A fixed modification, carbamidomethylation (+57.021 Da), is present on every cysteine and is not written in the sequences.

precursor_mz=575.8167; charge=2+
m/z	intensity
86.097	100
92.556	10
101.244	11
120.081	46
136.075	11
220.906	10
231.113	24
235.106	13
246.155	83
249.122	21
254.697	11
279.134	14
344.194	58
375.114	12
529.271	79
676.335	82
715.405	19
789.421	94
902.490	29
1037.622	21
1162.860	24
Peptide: FTILFPADAR
Conf.: 0.99
Close rivals: none close
Mods: none; Chemical formula: C55H83N13O14; Explained intensity: 76%; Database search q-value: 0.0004; Protein match: Dipeptidylpeptidase IV N-terminal domain-containing protein (GSPATT00019395001, A0DRL0); Residues: 384-393; Protein's organism: Paramecium tetraurelia; Stretches of unproven order: F1-T2, P6-D8, A9-R10
Peak annotations: {"86.097": "L/I immonium", "120.081": "F immonium", "231.113": "b(2)-H2O", "246.155": "y(2)", "249.122": "b(2)", "344.194": "b(3)-H2O", "529.271": "y(5)", "676.335": "y(6)", "789.421": "y(7)"}

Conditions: Biological source: Paramecium tetraurelia. The proteins had been digested by trypsin. Spectrometer: timsTOF Pro 2.